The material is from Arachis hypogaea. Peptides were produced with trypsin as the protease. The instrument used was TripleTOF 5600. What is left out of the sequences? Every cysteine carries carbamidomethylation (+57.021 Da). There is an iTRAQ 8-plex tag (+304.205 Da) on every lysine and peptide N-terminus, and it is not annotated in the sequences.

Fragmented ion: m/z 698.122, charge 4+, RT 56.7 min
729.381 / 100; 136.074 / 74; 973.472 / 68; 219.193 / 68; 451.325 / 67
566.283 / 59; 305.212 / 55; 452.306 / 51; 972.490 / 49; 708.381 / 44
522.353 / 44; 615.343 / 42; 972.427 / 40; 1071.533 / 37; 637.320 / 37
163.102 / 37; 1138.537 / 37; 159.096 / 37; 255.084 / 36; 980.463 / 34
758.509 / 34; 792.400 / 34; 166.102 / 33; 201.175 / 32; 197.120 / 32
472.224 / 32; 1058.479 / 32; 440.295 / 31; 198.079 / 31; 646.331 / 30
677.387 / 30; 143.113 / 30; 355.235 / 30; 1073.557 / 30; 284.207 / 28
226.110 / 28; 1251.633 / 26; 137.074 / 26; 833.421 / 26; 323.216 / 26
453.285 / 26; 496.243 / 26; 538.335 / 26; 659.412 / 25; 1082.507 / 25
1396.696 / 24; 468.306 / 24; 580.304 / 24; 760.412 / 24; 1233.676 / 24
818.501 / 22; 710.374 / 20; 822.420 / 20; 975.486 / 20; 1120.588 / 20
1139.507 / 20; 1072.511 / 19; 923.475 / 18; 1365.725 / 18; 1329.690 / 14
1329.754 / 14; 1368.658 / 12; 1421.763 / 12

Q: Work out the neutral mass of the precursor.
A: In daltons, 2788.459, from (m/z − 1.00728) × 4.

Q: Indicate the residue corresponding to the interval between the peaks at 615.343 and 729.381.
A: A gap of 114.038 fits asparagine (N), residue mass 114.043.

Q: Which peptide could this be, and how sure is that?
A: FYNQDVIAAVILGTGTNAAYVER, probability 99%

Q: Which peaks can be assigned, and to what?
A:
| m/z | ion |
|---|---|
| 729.381 | b3 |
| 136.074 | imm. Y |
| 566.283 | y4 |
| 305.212 | tag ion |
| 972.490 | b5 |
| 708.381 | y6 |
| 615.343 | b2 |
| 1071.533 | b6 |
| 637.320 | y5 |
| 1138.537 | y11 |
| 980.463 | y9 |
| 355.235 | int(VIAA) |
| 1251.633 | y12 |
| 822.420 | y7 |
| 923.475 | y8 |